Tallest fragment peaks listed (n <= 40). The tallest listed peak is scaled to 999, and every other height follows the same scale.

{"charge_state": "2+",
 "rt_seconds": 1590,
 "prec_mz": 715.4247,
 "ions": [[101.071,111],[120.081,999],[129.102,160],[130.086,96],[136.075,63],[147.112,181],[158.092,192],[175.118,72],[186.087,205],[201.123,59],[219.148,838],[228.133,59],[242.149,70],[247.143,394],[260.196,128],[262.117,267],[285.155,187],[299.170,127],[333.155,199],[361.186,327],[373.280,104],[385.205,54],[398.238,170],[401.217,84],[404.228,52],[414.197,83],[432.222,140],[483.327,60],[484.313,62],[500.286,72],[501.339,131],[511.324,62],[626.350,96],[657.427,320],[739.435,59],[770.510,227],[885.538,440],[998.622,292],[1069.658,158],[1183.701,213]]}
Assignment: VFNALDIGVQLLK (confidence 99%)
Theoretical neutral mass: 1428.8341 Da
Matched intensity: 93%
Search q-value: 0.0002
Measured neutral mass: 1428.835 Da
Order taken from the database: V1-F2, G8-V9
Explained peaks: imm. Q 101.071, imm. F 120.081, y1-H2O 129.102, y1-NH3 130.086, y1 147.112, int NA-CO 158.092, int NA 186.087, a2 219.148, int VQ 228.133, int QL 242.149, b2 247.143, y2 260.196, int FN 262.117, int GVQ 285.155, int NAL 299.170, int FNA 333.155, b3 361.186, y3 373.280, int DIGV 385.205, int IGVQ 398.238, a4 404.228, int NALD 414.197, b4 432.222, y4-H2O 483.327, y4-NH3 484.313, y4 501.339, y6 657.427, y7 770.510, y8 885.538, y9 998.622, y10 1069.658, y11 1183.701

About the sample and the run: Protein cleavage by trypsin. Peptides were fragmented with HCD and the spectra were recorded on Q Exactive HF.